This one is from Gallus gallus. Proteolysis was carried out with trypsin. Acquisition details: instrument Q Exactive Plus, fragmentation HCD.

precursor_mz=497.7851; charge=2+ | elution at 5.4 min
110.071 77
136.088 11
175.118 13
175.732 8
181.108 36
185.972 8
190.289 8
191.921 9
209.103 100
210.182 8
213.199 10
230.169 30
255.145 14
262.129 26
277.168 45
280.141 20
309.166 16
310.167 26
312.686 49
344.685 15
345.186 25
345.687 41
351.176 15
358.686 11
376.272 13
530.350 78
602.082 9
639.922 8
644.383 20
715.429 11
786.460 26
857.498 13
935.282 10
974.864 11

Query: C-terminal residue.
Lysine, written K.

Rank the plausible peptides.
HAAANPGK(tmt) [99%]

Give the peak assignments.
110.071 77 imm H
136.088 11 ?
175.118 13 ?
175.732 8 ?
181.108 36 a2
185.972 8 ?
190.289 8 ?
191.921 9 ?
209.103 100 b2
210.182 8 ?
213.199 10 ?
230.169 30 cleaved tag
255.145 14 ?
262.129 26 b3-H2O
277.168 45 ?
280.141 20 b3
309.166 16 ?
310.167 26 ?
312.686 49 ?
344.685 15 ?
345.186 25 ?
345.687 41 ?
351.176 15 b4
358.686 11 ?
376.272 13 y1
530.350 78 y3
602.082 9 ?
639.922 8 ?
644.383 20 y4
715.429 11 y5
786.460 26 y6
857.498 13 y7
935.282 10 ?
974.864 11 ?

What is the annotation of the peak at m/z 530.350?
The peak at m/z 530.350 comes from y3, that is, the last 3 residues (PGK), charge 1+.

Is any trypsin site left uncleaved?
No site was missed.

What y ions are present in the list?
y1, y3, y4, y5, y6 and y7.